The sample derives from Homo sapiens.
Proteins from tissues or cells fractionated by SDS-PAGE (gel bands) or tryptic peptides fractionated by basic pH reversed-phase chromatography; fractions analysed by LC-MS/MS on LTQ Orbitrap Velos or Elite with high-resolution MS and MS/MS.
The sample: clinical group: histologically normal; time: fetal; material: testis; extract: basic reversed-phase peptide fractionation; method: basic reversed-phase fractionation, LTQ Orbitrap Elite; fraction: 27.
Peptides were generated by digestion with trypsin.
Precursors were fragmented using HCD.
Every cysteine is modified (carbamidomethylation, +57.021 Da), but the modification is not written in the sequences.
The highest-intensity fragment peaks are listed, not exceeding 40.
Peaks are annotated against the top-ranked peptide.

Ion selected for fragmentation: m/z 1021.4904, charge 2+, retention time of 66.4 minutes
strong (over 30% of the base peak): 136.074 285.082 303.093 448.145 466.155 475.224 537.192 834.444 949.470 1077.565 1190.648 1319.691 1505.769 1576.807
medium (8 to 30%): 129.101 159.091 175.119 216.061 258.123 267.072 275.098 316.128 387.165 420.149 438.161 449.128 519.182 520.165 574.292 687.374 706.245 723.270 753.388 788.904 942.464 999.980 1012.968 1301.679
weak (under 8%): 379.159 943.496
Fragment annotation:
mz,ion
175.119,y1
475.224,y4
574.292,y5
687.374,y6
834.444,y7
949.470,y8
1077.565,y9
1190.648,y10
1319.691,y11
1505.769,y12
753.388,y12(2+)
1576.807,y13
788.904,y13(2+)
942.464,y16(2+)
216.061,b2
303.093,b3
466.155,b4
537.192,b5
723.270,b6
1301.679,y11-H2O
285.082,b3-H2O
448.145,b4-H2O
519.182,b5-H2O
275.098,a3
438.161,a4
1012.968,precursor-NH3(2+)
258.123,internal AW
316.128,internal WE
379.159,internal GSYA
387.165,internal AWE
136.074,Y immonium
159.091,W immonium
Ranking:
  [Carbamyl]-DGSYAWEIKDFLVGQDR (prob. 99%)
Modified residues: carbamylation on the N-terminus; Calculated monoisotopic mass: 2040.9541 Da; Explained intensity: 94%; Backbone bonds with an ion: 14 of 16; Source protein: LRP chaperone MESD (MESD, Q14696); Protein positions: 163-179; Protein's organism: Homo sapiens; Order not shown by the fragments: G14-D16